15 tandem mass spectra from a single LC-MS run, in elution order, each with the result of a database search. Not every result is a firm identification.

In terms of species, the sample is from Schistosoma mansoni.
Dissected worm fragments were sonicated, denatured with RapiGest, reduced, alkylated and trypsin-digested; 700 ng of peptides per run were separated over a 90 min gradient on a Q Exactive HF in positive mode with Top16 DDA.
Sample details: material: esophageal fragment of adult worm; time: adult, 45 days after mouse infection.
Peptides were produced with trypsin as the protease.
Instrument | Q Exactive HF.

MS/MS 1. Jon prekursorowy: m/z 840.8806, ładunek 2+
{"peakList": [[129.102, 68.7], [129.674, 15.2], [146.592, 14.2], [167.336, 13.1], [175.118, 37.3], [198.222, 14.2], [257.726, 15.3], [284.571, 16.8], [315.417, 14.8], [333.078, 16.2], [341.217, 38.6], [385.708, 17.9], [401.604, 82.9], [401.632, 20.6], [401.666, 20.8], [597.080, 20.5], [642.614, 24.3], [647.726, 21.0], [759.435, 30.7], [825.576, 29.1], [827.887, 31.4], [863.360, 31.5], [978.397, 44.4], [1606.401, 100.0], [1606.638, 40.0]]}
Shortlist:
  KEETSKDDLSEEDR: uncertain, 60%
  something else: uncertain, 40%
Fragment assignments:
175.118	y1
863.360	y7
978.397	y8

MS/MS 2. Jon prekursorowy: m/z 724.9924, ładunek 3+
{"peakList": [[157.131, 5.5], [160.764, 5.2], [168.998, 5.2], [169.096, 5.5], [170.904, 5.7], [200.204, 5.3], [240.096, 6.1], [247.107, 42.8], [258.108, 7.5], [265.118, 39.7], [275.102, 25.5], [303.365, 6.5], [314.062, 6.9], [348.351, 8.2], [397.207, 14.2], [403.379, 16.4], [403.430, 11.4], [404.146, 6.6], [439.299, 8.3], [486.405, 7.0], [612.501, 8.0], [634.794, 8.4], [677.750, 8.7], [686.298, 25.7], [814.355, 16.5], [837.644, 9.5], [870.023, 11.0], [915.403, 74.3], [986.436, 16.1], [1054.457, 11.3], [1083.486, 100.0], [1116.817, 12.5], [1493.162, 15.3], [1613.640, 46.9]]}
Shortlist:
  EYEQKPNNSPATQSSDSYK: probable, 90%
Fragment assignments:
169.096	PA internal
240.096	EQ-H2O internal
258.108	EQ internal
265.118	a2
275.102	b2-H2O
397.207	y3
404.146	b3-H2O
686.298	y6
814.355	y7
915.403	y8
986.436	y9
1083.486	y10

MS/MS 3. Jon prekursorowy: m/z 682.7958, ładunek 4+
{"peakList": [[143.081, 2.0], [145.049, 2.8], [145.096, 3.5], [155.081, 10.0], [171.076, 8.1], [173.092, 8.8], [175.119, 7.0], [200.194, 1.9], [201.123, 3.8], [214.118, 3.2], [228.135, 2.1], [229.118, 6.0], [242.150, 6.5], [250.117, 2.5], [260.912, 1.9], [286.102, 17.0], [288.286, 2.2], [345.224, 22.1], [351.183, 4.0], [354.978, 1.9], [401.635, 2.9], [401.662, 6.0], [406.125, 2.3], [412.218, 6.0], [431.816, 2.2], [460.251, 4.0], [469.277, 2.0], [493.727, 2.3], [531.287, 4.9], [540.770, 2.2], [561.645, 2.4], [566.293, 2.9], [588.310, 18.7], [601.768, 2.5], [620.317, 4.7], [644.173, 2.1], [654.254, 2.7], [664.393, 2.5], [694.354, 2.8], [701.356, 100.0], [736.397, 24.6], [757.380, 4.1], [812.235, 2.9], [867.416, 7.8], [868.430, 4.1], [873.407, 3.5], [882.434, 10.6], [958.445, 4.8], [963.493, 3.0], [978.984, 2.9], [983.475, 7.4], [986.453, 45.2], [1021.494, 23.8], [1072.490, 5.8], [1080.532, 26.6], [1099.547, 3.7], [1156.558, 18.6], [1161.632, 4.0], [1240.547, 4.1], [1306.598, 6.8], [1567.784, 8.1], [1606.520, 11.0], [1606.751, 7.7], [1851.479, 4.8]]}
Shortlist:
  LDVQSGSSENEEM(ox)PHNSNHNFSPR: probable, 90%
Fragment assignments:
175.119	y1
201.123	a2
229.118	b2
620.317	y5
757.380	y6
958.445	y8
1072.490	y9
1306.598	y11

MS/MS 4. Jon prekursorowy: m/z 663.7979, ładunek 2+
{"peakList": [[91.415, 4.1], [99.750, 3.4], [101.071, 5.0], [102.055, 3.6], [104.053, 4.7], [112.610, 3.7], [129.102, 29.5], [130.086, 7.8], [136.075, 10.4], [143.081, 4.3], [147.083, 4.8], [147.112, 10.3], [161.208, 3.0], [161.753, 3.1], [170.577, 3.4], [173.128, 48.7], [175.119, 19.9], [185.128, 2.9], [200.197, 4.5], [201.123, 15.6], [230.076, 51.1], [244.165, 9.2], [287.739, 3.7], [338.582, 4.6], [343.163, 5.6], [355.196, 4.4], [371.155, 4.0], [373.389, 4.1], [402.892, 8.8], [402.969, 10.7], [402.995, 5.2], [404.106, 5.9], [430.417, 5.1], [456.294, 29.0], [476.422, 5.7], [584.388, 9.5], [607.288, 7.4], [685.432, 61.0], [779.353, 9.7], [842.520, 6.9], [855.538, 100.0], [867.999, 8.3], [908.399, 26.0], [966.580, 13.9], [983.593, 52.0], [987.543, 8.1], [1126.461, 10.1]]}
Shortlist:
  SLSMEEYDQPK: secure, 99%
Fragment assignments:
101.071	imm Q
102.055	imm E
104.053	imm M
129.102	y1-H2O
130.086	y1-NH3
136.075	imm Y
147.112	y1
173.128	a2
201.123	b2
244.165	y2
355.196	y3-NH3
779.353	y6
908.399	y7
1126.461	y9

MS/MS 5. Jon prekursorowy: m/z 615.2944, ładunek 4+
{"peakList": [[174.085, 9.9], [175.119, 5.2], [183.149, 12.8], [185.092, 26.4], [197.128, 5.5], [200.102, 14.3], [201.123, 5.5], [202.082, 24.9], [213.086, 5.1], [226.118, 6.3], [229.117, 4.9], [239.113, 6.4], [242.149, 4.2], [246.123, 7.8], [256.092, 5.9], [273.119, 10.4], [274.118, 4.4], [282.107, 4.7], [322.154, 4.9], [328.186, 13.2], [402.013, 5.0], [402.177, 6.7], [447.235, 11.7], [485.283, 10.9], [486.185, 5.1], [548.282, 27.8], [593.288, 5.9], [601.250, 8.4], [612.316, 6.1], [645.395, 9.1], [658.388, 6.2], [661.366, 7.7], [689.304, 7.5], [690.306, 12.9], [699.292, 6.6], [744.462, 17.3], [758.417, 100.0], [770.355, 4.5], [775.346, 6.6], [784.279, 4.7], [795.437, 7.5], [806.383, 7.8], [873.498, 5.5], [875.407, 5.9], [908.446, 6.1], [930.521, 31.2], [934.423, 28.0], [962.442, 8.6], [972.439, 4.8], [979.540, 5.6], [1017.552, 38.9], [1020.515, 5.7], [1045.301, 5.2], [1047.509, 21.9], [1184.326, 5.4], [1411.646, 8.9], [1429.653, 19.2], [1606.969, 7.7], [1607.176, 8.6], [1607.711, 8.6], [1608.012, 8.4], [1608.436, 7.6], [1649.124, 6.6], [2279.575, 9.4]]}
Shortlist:
  NSAQLSWNKPEDDGGTPITHYK: probable, 90%
Fragment assignments:
174.085	a2
202.082	b2
256.092	b3-NH3
273.119	b3
402.177	THY internal
447.235	y3
548.282	y4
612.316	PITHY internal
661.366	y5
758.417	y6
1411.646	y13-H2O
1429.653	y13

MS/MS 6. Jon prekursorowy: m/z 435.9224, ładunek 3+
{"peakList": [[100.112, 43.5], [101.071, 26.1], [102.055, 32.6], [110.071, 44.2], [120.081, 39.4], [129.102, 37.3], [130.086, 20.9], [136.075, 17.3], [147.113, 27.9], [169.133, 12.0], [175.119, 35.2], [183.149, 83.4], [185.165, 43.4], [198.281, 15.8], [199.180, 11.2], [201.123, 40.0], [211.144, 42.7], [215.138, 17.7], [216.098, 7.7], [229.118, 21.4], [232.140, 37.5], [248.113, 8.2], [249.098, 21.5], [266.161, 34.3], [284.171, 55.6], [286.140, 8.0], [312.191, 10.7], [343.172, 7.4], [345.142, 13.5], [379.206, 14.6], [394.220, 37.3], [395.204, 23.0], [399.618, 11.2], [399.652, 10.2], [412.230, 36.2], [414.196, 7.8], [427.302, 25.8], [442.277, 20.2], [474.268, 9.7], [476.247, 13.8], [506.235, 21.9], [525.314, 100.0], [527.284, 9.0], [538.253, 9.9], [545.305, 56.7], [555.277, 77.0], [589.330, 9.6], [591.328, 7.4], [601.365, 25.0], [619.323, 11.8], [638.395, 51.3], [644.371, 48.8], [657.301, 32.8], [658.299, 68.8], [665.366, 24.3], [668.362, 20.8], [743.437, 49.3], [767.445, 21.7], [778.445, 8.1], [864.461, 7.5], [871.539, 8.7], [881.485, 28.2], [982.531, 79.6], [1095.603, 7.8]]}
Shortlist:
  LPLTNELIQHK: secure, 99%
Fragment assignments:
101.071	imm Q
102.055	imm E
110.071	imm H
129.102	y1-H2O
130.086	y1-NH3
147.113	y1
183.149	a2
211.144	b2
266.161	y2-H2O
284.171	y2
312.191	PLT internal
345.142	TNE internal
379.206	IQH internal
394.220	y3-H2O
395.204	y3-NH3
412.230	y3
525.314	y4
555.277	PLTNE internal
638.395	y5
668.362	b6
767.445	y6
864.461	y7-NH3
881.485	y7
982.531	y8

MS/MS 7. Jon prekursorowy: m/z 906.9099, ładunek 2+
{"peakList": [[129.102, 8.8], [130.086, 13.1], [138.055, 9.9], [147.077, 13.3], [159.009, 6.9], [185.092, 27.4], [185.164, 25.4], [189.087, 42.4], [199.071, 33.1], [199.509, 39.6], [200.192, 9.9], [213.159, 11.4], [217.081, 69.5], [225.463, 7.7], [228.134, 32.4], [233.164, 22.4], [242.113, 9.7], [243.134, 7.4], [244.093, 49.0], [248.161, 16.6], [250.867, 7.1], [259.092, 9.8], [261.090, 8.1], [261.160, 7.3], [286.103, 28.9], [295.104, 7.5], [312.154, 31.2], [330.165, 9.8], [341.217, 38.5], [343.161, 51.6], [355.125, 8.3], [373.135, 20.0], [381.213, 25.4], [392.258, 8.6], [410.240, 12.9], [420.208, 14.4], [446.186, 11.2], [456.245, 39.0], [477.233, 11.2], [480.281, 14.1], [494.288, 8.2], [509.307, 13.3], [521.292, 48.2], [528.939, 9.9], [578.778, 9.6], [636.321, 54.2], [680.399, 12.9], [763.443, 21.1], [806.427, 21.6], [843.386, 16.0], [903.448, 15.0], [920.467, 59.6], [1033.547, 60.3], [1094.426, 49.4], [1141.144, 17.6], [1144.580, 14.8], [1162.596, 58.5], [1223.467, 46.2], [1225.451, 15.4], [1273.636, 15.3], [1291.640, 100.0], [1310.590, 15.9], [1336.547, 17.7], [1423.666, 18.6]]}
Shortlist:
  SESSMEELNGIDTSSVK: secure, 99%
Fragment assignments:
129.102	y1-H2O
130.086	y1-NH3
189.087	a2
199.071	b2-H2O
217.081	b2
228.134	LN internal
243.134	EL internal
259.092	EE internal
261.090	ME internal
286.103	b3-H2O
312.154	IDT-H2O internal
330.165	IDT internal
373.135	b4-H2O
521.292	y5
636.321	y6
806.427	y8
903.448	y9-NH3
920.467	y9
1033.547	y10
1144.580	y11-H2O
1162.596	y11
1273.636	y12-H2O
1291.640	y12

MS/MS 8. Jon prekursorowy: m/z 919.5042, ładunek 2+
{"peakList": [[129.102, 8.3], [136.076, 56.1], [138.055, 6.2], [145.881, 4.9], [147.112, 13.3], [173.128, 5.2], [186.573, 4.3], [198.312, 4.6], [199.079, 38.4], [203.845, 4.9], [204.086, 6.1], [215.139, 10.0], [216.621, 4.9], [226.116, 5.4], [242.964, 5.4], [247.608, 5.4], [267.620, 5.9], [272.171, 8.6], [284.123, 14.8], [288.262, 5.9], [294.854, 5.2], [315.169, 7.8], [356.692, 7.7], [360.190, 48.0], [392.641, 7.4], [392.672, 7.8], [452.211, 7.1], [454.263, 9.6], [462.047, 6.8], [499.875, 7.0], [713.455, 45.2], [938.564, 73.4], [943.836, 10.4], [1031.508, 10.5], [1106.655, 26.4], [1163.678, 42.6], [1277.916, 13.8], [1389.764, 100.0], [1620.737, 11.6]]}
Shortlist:
  LTYAPEGPAPQPSAVVLK: probable, 90%
Fragment assignments:
129.102	y1-H2O
136.076	imm Y
147.112	y1
215.139	b2
226.116	PQ internal
284.123	PEG internal
360.190	b3-H2O
452.211	PEGPA internal
454.263	PSAVV internal
713.455	y7
938.564	y9
1106.655	y11
1163.678	y12
1389.764	y14

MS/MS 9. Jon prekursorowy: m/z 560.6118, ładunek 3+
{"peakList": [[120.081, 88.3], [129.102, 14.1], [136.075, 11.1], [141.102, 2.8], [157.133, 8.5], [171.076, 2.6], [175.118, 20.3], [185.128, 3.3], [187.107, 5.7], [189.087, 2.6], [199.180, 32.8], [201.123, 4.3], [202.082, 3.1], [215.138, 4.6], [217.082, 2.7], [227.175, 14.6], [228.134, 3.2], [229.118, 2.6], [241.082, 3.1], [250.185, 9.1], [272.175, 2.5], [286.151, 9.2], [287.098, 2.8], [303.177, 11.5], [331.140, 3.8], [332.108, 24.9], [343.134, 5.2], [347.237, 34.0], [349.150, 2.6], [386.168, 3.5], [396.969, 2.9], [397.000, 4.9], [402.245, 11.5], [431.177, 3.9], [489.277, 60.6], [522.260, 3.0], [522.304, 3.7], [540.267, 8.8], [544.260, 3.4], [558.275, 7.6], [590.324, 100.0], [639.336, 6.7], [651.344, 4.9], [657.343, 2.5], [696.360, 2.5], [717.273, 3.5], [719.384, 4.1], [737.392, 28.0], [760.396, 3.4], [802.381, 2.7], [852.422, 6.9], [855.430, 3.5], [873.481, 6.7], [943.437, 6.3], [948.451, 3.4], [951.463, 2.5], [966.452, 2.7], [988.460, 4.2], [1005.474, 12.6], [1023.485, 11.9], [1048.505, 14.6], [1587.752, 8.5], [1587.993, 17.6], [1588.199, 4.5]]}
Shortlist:
  LLTDDVGNDFTSVQR: secure, 99%
Fragment assignments:
120.081	imm F
171.076	TS-H2O internal
175.118	y1
187.107	SV internal
189.087	TS internal
199.180	a2
215.138	LT internal
217.082	TD internal
227.175	b2
228.134	VQ internal
286.151	y2-NH3
287.098	GND internal
303.177	y2
332.108	TDD internal
386.168	DVGN internal
402.245	y3
431.177	TDDV internal
489.277	y4
540.267	b5-H2O
558.275	b5
590.324	y5
639.336	b6-H2O
657.343	b6
696.360	b7-H2O
719.384	y6-H2O
737.392	y6
852.422	y7
943.437	b9
948.451	y8-H2O
966.452	y8
1005.474	y9-H2O
1023.485	y9

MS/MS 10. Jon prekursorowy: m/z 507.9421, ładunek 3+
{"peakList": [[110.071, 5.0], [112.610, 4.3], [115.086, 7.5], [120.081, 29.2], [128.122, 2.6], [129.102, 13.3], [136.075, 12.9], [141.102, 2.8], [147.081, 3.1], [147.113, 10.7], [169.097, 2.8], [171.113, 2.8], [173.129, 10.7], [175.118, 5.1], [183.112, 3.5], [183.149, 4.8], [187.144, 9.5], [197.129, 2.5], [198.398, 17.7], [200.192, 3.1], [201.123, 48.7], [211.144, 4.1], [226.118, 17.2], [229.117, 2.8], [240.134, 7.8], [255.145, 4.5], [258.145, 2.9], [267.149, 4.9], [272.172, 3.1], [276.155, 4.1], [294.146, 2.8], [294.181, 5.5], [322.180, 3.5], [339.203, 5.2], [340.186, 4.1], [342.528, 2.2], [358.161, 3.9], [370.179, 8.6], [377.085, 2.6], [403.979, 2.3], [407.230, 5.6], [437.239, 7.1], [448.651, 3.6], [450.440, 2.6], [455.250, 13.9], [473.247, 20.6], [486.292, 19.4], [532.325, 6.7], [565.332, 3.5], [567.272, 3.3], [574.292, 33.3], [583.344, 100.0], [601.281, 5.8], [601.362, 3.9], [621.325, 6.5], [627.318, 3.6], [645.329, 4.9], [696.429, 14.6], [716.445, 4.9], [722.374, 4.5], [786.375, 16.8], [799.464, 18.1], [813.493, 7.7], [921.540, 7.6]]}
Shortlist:
  GSIEDVPQLPPLEK: secure, 99%
Fragment assignments:
129.102	y1-H2O
147.113	y1
240.134	b3-H2O
258.145	b3
276.155	y2
339.203	PQL internal
340.186	PLE internal
358.161	IED internal
437.239	PPLE internal
486.292	y4
565.332	y5-H2O
583.344	y5
601.281	b6
696.429	y6
921.540	y8

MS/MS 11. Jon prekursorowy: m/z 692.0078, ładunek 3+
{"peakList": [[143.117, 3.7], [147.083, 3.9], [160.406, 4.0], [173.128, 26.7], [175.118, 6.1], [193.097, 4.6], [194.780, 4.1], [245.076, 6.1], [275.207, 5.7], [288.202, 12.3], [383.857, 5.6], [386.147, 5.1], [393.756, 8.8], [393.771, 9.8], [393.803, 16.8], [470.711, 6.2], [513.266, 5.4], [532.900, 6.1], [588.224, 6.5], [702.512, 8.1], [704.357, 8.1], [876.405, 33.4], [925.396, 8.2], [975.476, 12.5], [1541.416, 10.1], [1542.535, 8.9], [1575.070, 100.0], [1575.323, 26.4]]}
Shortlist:
  VGNLEVQDLMVGDEASELR: probable, 90%
Fragment assignments:
175.118	y1
288.202	y2
513.266	b5
704.357	y6
876.405	y8
975.476	y9

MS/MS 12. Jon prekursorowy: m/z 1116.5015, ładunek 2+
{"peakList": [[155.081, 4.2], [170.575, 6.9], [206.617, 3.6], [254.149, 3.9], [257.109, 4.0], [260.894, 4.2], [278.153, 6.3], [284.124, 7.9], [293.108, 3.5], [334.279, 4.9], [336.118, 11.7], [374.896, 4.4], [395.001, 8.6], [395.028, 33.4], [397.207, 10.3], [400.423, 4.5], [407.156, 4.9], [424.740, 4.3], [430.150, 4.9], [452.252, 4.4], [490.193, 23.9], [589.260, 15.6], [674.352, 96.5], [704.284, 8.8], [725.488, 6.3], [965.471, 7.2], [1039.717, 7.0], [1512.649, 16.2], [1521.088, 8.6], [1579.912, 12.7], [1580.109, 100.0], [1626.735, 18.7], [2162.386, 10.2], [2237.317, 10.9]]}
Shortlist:
  DGYATVLDTDSEYQPGELMK: probable, 90%
Fragment assignments:
278.153	y2
284.124	PGE internal
336.118	b3
397.207	PGEL internal
407.156	b4
490.193	b5-H2O
589.260	b6-H2O
674.352	y6
965.471	y8
1512.649	y13

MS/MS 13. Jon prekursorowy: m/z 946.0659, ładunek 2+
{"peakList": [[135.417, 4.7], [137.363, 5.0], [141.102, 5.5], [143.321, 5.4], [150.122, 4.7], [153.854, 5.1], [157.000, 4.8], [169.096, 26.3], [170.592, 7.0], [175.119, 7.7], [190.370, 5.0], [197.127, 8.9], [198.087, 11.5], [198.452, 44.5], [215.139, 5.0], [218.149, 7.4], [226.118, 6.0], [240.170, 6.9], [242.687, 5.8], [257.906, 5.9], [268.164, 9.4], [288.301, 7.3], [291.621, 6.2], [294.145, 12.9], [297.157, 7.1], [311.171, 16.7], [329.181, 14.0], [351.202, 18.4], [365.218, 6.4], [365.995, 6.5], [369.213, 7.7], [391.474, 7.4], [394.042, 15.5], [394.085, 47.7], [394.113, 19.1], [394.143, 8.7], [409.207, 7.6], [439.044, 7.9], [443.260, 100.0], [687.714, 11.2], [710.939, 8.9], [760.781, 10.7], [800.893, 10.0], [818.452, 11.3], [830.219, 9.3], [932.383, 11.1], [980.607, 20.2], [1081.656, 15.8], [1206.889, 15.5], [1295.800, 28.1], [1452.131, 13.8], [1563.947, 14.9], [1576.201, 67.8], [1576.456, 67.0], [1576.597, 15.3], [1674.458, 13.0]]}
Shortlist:
  QSLPAVTITPITLIPQAK: probable, 90%
Fragment assignments:
198.087	b2-H2O
218.149	y2
268.164	PAV internal
297.157	PQA internal
311.171	b3-H2O
329.181	b3
369.213	SLPA internal
409.207	b4-NH3
443.260	y4
980.607	y9
1081.656	y10
1295.800	y12

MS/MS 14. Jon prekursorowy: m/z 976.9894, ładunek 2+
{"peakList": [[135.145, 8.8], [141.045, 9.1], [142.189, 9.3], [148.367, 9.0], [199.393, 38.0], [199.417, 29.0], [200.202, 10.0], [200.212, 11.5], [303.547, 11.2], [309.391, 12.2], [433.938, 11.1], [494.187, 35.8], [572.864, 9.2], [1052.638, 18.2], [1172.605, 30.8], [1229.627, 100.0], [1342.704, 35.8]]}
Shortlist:
  (pyro)-QPTDSVLGPAIQSGMEALR: uncertain, 60%
  something else: uncertain, 40%
Fragment assignments:
494.187	b5-H2O
1172.605	y11
1229.627	y12
1342.704	y13

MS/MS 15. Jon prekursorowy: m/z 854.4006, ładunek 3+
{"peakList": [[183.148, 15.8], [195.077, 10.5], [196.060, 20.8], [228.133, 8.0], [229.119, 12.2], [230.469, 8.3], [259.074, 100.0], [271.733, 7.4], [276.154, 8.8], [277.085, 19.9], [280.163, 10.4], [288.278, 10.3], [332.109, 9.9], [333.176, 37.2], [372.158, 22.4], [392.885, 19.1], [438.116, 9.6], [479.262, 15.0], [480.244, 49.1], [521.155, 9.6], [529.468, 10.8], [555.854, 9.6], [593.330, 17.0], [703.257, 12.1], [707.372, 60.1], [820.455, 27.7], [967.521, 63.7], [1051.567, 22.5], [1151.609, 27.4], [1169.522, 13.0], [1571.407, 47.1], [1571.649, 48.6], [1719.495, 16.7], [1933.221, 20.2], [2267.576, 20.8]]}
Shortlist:
  EM(ox)LDESPGPLNFTM(ox)FINLFGEK: probable, 90%
Fragment assignments:
228.133	LN internal
229.119	LD internal
259.074	b2-H2O
276.154	y2
277.085	b2
332.109	DES internal
333.176	y3
372.158	b3-H2O
479.262	PGPLN internal
480.244	y4
593.330	y5
703.257	b6-H2O
707.372	y6
820.455	y7
967.521	y8
1151.609	y10-CH4SO